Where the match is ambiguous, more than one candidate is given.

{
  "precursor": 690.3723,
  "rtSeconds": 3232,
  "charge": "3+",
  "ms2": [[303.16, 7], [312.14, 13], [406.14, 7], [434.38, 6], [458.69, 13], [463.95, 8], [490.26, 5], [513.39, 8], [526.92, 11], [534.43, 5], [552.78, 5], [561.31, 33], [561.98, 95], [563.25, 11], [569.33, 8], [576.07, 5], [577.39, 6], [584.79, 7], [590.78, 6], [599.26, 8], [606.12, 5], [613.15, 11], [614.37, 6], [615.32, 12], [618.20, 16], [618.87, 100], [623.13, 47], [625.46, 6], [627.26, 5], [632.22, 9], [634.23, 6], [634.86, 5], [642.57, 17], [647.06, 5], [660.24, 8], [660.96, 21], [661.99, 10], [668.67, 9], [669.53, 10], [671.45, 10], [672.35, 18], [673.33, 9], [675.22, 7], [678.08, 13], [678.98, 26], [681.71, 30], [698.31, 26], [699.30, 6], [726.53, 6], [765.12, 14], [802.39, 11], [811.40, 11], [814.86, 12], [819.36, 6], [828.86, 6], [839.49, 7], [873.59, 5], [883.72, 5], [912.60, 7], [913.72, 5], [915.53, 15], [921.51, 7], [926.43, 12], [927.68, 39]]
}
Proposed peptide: GSAPEVGDRIDVAIASIDRK
Chance of being right: 90%
Not ruled out: none in contention
Molecular formula: C87H149N27O31
Intensity explained: 34%
Precursor neutral mass: 2068.095 Da
Order not shown by the fragments: G1-S2, P4-E5, G7-D8, R9-V12, I14-A15, S16-D18, R19-K20
Peak identities:
303.16 → y2
618.20 → y5
802.39 → y7
873.59 → y8
678.98 → y12++
765.12 → y14++
814.86 → y15++
927.68 → y17++
618.87 → y17+++
642.57 → y18+++
726.53 → b15++
672.35 → y6-NH3
513.39 → y4-H2O or a6
671.45 → y6-H2O or y19+++
673.33 → y6-NH3 iso1

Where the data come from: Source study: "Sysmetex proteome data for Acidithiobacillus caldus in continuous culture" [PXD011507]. The sample under study is from Acidithiobacillus caldus. The protease here was trypsin. Instrument used: LTQ Orbitrap Elite. Fragmentation used: CID. Fragment tolerance: 0.5 m/z.